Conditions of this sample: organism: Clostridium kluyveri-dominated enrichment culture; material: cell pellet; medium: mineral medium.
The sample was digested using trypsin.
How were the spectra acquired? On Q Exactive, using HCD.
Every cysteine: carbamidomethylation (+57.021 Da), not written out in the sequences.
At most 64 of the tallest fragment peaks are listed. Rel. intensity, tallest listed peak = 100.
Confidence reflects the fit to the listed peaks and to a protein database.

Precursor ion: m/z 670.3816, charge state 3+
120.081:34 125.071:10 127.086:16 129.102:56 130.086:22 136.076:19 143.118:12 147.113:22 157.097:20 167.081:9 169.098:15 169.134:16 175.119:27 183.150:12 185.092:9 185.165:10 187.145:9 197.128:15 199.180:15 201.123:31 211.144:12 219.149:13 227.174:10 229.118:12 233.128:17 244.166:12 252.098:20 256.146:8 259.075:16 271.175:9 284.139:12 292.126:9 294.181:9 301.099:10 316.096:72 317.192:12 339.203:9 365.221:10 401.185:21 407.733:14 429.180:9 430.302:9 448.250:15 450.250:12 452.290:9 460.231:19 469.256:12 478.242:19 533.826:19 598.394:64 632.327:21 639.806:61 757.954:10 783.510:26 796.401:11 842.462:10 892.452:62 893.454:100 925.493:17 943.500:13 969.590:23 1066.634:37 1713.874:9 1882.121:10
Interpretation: SPVGHPGPLTPWGKPALGLK
Conf.: 0.99
Modified residues: none
Theoretical neutral mass: 2008.1258 Da
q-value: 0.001
Order not fixed by the main ion series: S1-P2, V3-H5, P6-L9, G13-K14, P15-A16, L17-L19
Peaks accounted for:
147.113 → y1
430.302 → y4
598.394 → y6
783.510 → y8
969.590 → y9
1066.634 → y10
533.826 → y10²⁺
185.092 → b2
478.242 → b5
842.462 → b9
943.500 → b10
129.102 → y1-H2O
130.086 → y1-NH3
167.081 → b2-H2O
460.231 → b5-H2O
925.493 → b10-H2O
157.097 → a2
450.250 → a5
339.203 → PALG internal
365.221 → PGPL internal
452.290 → PALGL internal
469.256 → PWGK internal